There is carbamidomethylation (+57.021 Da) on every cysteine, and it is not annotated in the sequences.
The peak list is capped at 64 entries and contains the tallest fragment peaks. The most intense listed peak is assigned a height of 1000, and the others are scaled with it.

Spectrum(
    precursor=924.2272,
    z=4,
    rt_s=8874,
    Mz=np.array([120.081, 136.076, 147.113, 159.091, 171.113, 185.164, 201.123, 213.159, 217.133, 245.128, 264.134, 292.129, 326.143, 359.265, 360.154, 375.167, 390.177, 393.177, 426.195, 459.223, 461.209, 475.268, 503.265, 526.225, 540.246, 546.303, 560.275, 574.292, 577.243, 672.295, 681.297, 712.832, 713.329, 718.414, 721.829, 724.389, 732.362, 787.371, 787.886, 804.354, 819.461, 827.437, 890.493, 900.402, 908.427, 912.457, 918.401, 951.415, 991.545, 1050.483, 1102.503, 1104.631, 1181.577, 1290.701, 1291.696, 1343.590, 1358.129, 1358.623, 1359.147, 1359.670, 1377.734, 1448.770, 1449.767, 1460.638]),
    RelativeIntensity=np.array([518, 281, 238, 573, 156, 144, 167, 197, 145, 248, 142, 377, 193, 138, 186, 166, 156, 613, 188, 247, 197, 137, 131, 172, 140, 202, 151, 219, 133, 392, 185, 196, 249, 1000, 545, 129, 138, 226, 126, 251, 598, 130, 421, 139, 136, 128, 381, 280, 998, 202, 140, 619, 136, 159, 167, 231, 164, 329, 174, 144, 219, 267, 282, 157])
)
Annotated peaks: y_6 (718.414) | y_9 (991.545) | y_10 (1104.631) | b_3 (393.177) | y_7 (819.461) | Imm-W (159.091) | Imm-F (120.081) | y_8 (890.493) | b_8 (918.401) | b_2 (292.129) | y_13 13C (1449.767) | Imm-Y (136.076) | y_13 (1448.770) | b_7 (804.354) | internal PF (245.128) | internal PFDV (459.223) | y_1 (147.113) | b_13-H2O (1343.590) | y_12 (1377.734) | internal VL (213.159) | internal PFD (360.154) | internal PEGQN (526.225) | y_11 13C (1291.696) | internal TV (201.123) | b_3-H2O (375.167) | y_11 (1290.701) | internal VA (171.113) | internal PF-CO (217.133) | internal VL-CO (185.164) | a_2 (264.134) | y_3 (359.265)
Putative peptide: QYTPEGQNPSSATVLVAGGFAGIASWITATPFDVIK [90%]
Elemental formula: C169H257N41O52; Monoisotopic mass: 3692.8726 Da; Source protein: Solute carrier family 25 member 45 (Slc25a45, Q8CFJ7); Protein's organism: Mus musculus; Observed mass: 3692.880 Da; Residues whose order the peaks leave open: Q1-Y2, P4-Q7, P9-I23, P31-D33, V34-I35

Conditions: Sample from Mus musculus. Recorded for this sample: genotype: wild type; material: intestine; extract: integral membrane fraction (carbonate-extracted); time: adult. Protease for the digest: trypsin.